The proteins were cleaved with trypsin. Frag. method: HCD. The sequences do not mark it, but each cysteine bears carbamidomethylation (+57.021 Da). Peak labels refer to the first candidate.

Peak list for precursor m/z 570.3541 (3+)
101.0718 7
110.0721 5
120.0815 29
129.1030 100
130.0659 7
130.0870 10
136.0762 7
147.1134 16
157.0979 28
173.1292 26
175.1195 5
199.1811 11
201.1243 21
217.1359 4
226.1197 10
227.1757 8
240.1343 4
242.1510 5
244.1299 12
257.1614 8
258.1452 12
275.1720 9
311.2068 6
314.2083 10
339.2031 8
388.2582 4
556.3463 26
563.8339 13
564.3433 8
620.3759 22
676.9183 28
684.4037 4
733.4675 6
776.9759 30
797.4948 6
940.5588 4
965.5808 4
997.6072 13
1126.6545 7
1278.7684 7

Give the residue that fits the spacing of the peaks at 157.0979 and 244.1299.
A difference of 87.0320 is observed; it matches serine (S), residue mass 87.0320.

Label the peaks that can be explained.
[(147.1134, "y1 +K"), (275.1720, "y2 +Q"), (388.2582, "y3 +L"), (556.3463, "y5 +PA"), (940.5588, "y8 +LRD"), (1126.6545, "y10 +SV"), (563.8339, "y10++"), (620.3759, "y11++ +L"), (676.9183, "y12++ +L"), (733.4675, "y13++ +L"), (776.9759, "y14++ +S"), (157.0979, "b2 +GV"), (244.1299, "b3 +S"), (130.0870, "y1-NH3"), (257.1614, "y2-H2O"), (258.1452, "y2-NH3"), (226.1197, "b3-H2O"), (339.2031, "b4-H2O"), (129.1030, "a2"), (564.3433, "prec-H2O+++"), (173.1292, "internal SL-CO"), (199.1811, "internal LL-CO"), (201.1243, "internal SL"), (227.1757, "internal LL"), (242.1510, "internal LQ"), (314.2083, "internal SLL"), (101.0718, "Q immonium")]

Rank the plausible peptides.
GVSLLLSVLRDPALQK
How sure: 99%
Alternatives: nothing close

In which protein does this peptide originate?
Separin (ESPL1, Q14674), residues 877 to 892.

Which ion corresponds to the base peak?
Ion a2 is the peak at m/z 129.1030: the first 2 residues (GV), charge 1+, minus CO.

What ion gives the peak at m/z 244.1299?
The peak at m/z 244.1299 is the ion b3, which here means the first 3 residues (GVS), charge 1+.

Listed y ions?
y1, y2, y3, y5, y8, y10, y11, y12, y13 and y14.